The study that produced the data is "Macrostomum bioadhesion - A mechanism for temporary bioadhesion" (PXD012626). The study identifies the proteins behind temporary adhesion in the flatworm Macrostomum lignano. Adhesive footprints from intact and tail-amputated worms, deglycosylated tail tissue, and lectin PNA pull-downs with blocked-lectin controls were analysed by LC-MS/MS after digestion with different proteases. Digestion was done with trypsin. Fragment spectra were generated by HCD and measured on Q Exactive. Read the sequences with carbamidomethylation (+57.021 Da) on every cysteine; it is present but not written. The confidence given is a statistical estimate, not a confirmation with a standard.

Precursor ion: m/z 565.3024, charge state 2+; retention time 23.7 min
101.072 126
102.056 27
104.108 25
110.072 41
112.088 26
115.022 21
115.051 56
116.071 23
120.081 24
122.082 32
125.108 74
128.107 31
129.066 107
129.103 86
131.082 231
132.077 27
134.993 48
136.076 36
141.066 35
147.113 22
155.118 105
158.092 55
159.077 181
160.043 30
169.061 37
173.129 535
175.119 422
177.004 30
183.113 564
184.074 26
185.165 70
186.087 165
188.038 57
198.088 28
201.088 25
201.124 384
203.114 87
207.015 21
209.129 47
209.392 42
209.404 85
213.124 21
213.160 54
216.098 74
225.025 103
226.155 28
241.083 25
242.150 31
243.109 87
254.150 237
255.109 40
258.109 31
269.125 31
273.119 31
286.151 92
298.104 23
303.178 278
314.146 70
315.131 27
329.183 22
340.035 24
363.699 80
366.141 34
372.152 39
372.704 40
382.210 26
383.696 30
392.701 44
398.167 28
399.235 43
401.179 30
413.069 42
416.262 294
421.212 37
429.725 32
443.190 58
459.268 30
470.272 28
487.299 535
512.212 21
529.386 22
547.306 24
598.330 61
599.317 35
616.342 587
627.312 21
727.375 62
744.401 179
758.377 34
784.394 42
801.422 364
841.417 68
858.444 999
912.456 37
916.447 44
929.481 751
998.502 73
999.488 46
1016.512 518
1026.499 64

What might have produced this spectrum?
LSAGGQEALQR
Assignment confidence: 0.99
Close rivals: nothing close

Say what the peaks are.
101.072 immonium Q
102.056 immonium E
112.088 immonium R-17
115.051 int GG
129.066 int AG
131.082 int SA-28
141.066 int SA-18
158.092 y1-17
159.077 int SA
173.129 a2
175.119 y1
183.113 b2-18
186.087 int GQ
198.088 int SAG-18
201.088 int EA
201.124 b2
216.098 int SAG
242.150 int LQ
243.109 int GGQ
254.150 b3-18
258.109 int QE
273.119 int SAGG
286.151 y2-17
303.178 y2
314.146 int AGGQ
315.131 int GQE
329.183 b4
363.699 y6-18^2+
372.152 int GGQE
372.704 y6^2+
392.701 y7-17^2+
399.235 y3-17
416.262 y3
421.212 y8-17^2+
429.725 y8^2+
470.272 y4-17
487.299 y4
598.330 y5-18
599.317 y5-17
616.342 y5
727.375 y6-17
744.401 y6
784.394 y7-17
801.422 y7
841.417 y8-17
858.444 y8
912.456 y9-17
929.481 y9
998.502 y10-18
999.488 y10-17
1016.512 y10